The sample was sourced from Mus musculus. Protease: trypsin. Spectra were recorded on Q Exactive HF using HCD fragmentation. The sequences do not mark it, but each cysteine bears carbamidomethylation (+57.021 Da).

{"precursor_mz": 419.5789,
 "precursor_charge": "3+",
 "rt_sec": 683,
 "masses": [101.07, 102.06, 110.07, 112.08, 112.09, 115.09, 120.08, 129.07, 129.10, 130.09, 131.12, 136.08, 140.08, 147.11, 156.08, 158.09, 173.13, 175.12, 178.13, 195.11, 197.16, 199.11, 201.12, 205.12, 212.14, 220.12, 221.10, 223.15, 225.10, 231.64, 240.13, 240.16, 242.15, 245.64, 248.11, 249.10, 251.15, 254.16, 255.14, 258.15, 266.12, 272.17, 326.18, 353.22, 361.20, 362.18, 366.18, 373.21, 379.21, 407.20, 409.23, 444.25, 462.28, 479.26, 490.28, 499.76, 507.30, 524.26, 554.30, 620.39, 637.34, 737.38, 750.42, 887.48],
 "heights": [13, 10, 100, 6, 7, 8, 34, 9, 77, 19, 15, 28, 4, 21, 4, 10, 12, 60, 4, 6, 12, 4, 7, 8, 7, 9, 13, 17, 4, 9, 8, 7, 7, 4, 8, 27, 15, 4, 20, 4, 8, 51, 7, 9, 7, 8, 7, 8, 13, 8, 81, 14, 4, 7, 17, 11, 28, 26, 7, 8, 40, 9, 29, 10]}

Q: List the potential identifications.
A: KLQHLLDHPR
Reliability: very high

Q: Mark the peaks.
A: Q immonium (101.07), H immonium (110.07), R-17 immonium (112.09), y1-17 (158.09), y1 (175.12), y3(2+) (205.12), int HL-28 (223.15), int LQ (242.15), b4-17(2+) (245.64), int HL (251.15), b4(2+) (254.16), y2-17 (255.14), int QH (266.12), y2 (272.17), b3-17 (353.22), int LDH (366.18), int LQH (379.21), y3 (409.23), y7(2+) (444.25), int HLLD (479.26), b4-17 (490.28), y8-17(2+) (499.76), b4 (507.30), y4 (524.26), b5 (620.39), y5 (637.34), y6 (750.42), y7 (887.48)